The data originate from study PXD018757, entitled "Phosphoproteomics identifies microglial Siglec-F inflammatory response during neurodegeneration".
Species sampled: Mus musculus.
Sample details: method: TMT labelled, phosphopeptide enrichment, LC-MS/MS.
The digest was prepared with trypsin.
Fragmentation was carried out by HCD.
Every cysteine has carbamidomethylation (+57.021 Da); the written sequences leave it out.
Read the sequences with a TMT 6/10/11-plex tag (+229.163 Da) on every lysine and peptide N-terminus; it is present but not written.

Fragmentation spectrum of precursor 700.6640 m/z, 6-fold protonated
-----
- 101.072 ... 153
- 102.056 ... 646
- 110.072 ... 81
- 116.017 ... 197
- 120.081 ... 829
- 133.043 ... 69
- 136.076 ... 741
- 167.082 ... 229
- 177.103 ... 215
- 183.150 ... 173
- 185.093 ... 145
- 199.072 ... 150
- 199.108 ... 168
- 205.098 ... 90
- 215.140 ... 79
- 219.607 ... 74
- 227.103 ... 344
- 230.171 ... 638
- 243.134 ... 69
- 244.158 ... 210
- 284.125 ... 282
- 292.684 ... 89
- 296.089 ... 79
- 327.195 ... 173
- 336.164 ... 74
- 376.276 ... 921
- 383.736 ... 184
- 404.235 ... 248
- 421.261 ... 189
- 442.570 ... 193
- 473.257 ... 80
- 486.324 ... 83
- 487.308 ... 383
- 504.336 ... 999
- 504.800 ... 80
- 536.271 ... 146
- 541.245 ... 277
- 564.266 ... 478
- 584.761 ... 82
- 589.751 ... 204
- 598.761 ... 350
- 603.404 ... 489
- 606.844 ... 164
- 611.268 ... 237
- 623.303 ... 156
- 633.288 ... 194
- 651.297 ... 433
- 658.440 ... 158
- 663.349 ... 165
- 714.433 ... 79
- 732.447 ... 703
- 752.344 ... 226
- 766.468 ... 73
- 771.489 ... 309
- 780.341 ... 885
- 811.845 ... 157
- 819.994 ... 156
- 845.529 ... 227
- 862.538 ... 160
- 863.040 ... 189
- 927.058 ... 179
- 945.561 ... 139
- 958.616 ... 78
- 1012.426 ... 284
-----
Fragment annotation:
ion	m/z
y1	376.276
y2	504.336
y3	603.404
y4	732.447
y5	845.529
y6	958.616
y7²⁺	658.440
y9²⁺	771.489
b2	404.235
b3	564.266
b4	651.297
b5	780.341
y2-H2O	486.324
y2-NH3	487.308
y2-NH3²⁺	244.158
y4-H2O	714.433
y11-H3PO4²⁺	862.538
y12-H3PO4²⁺	927.058
b4-H2O	633.288
b7-H3PO4	1012.426
a3	536.271
a4	623.303
a5	752.344
internal PS-H2O	167.082
internal GF-CO	177.103
internal PS	185.093
internal PE-CO	199.108
internal GF	205.098
internal IE-CO	215.140
internal PE	227.103
internal IE	243.134
internal PEG	284.125
Imm-Q	101.072
Imm-E	102.056
Imm-F	120.081
Imm-C(cam)	133.043
Imm-Y	136.076
tag ion	230.171
y11-H3PO4²⁺ 13C	863.040
Best match: SSCSEYS(+79.97)PSIES(+79.97)DPEGFEIS(+79.97)PEKIIEVQK, fair, 70%; else SSCSEYS(+79.97)PS(+79.97)IESDPEGFEIS(+79.97)PEKIIEVQK, speculative, 25%
The peaks do not settle the modification site.
Protein's organism: Mus musculus